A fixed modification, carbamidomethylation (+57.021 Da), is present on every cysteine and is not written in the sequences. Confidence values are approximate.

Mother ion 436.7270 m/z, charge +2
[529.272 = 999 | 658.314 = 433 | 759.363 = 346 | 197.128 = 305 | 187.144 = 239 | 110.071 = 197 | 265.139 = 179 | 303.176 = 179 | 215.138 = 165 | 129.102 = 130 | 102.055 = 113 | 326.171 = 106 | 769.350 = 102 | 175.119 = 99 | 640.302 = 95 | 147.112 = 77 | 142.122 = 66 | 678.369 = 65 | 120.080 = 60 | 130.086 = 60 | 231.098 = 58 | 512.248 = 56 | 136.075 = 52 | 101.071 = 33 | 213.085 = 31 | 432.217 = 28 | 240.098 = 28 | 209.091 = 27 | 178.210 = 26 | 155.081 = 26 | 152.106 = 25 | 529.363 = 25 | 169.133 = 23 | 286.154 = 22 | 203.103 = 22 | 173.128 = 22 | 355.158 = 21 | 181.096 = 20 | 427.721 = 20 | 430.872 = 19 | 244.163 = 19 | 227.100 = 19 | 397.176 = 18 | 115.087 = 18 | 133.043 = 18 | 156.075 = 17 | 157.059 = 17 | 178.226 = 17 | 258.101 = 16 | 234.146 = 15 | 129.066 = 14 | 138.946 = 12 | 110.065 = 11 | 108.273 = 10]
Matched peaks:
  101.071 imm. Q
  102.055 imm. E
  175.119 y1
  187.144 a2
  197.128 b2-H2O
  203.103 int TE-CO
  209.091 int EP-H2O
  213.085 int TE-H2O
  215.138 b2
  227.100 int EP
  231.098 int TE
  265.139 y4²⁺
  286.154 y2-NH3
  303.176 y2
  326.171 b3-H2O
  355.158 int PEQ
  427.721 prec-H2O²⁺
  432.217 y3
  512.248 y4-NH3
  529.272 y4
  640.302 y5-H2O
  658.314 y5
  759.363 y6
Candidate sequences:
1) LTEPEQR	99%
Molecular formula: C36H61N11O14
Precursor error: -0.6 ppm
Matched intensity: 75%
Bond coverage: 6 of 6
Precursor neutral mass: 871.439 Da
Residues the ladder does not order: none

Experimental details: Experimental condition: run type: standard; material: synthetic tryptic peptide pool. Instrument: Orbitrap Fusion ETD; fragmentation: HCD. The peptides are synthetic standards.